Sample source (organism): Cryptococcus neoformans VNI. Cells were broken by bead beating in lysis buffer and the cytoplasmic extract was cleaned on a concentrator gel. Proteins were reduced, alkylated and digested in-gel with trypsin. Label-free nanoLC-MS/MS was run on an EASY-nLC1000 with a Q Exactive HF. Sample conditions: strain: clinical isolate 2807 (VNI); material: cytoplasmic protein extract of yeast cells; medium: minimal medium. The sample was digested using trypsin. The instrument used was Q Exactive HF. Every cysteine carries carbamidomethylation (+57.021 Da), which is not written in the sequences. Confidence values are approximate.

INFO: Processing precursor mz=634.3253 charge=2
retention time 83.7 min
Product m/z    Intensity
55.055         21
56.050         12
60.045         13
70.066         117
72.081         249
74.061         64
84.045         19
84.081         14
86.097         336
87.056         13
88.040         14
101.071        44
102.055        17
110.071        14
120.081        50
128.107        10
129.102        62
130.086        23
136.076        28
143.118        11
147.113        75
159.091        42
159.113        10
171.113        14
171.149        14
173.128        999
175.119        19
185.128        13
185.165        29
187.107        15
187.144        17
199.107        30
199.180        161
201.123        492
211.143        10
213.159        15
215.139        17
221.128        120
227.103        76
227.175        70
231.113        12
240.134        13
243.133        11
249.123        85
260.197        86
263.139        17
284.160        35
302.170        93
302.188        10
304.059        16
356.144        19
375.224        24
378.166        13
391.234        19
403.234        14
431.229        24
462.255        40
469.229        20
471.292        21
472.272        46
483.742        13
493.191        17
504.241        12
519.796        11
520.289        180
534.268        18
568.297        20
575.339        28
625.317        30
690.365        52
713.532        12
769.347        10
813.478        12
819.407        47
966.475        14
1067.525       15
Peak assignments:
immonium S: 60.045
immonium V: 72.081
a1: 74.061
immonium E-H2O: 84.045
immonium K-NH3: 84.081
immonium L/I: 86.097
immonium D: 88.040
immonium E: 102.055
immonium F: 120.081
y1-H2O: 129.102
y1-NH3: 130.086
y1: 147.113
a2: 173.128
b2: 201.123
int TF-CO: 221.128
int TF-H2O: 231.113
int TF: 249.123
y2: 260.197
b3-H2O: 284.160
b3: 302.170
y3: 375.224
int TFE: 378.166
b4-H2O: 431.229
y4: 462.255
y8^2: 483.742
int TFED: 493.191
y9^2: 534.268
y5: 575.339
prec-H2O^2: 625.317
y6: 690.365
y7: 819.407
y8: 966.475
y9: 1067.525
Matches:
* TVTFEDISDIK (very strong)
Modifications: none | Backbone bonds with an ion: 9 of 10 | Species: Cryptococcus neoformans | Order not fixed by the main ion series: T1-V2